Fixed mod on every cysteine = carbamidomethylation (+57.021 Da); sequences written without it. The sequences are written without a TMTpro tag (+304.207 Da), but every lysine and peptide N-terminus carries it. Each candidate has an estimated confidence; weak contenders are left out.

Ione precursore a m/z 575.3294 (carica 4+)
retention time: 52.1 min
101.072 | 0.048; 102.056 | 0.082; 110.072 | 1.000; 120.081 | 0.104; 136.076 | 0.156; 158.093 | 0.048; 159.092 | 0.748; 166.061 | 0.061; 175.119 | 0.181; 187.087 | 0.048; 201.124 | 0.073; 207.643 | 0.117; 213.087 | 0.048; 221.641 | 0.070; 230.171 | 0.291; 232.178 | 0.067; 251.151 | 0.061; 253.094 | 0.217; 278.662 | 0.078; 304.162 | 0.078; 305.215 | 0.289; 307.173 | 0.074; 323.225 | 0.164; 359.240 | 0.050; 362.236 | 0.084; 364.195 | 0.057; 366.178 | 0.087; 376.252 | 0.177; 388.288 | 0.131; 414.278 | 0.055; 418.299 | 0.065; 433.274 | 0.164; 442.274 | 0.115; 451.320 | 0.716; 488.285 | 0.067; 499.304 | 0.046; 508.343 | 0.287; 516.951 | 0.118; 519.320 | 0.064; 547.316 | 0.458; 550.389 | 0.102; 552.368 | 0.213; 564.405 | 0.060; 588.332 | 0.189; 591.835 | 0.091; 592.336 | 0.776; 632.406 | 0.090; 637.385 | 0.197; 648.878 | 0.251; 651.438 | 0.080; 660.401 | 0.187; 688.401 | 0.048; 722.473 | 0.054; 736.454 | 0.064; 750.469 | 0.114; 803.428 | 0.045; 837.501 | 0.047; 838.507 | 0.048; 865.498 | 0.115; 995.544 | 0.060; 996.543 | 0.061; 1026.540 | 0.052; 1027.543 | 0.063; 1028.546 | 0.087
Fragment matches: 110.072 = H immonium | 592.336 = b5++ | 451.320 = y1 | 305.215 = cleaved tag | 508.343 = y2 | 648.878 = b6++ | 637.385 = y3 | 516.951 = b8+++ | 865.498 = y5 | 750.469 = y4 | 366.178 = internal DIH | 102.056 = E immonium | 499.304 = b3++
Peptide matches:
#1 MKEADIHDLEGK (0.50)
#2 MKEADLHDLEGK (0.50)
Leucine and isoleucine cannot be told apart here.
Likely co-fragmented peptide: GANLWDDGSTHDAVTK, charge 4, m/z 574.55; its peaks: 433.274 = b2 | 547.316 = b3 | 552.368 = y2 | 651.438 = y3 | 660.401 = b4 | 722.473 = y4 | 837.501 = y5

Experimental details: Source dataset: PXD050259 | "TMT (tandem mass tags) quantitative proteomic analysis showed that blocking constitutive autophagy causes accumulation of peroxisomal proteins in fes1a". The origin of the sample is Arabidopsis thaliana. Sample conditions: material: seedlings; medium: MS solid medium. Proteins were cut into peptides with trypsin. Instrument = Q Exactive HF; fragmentation = HCD.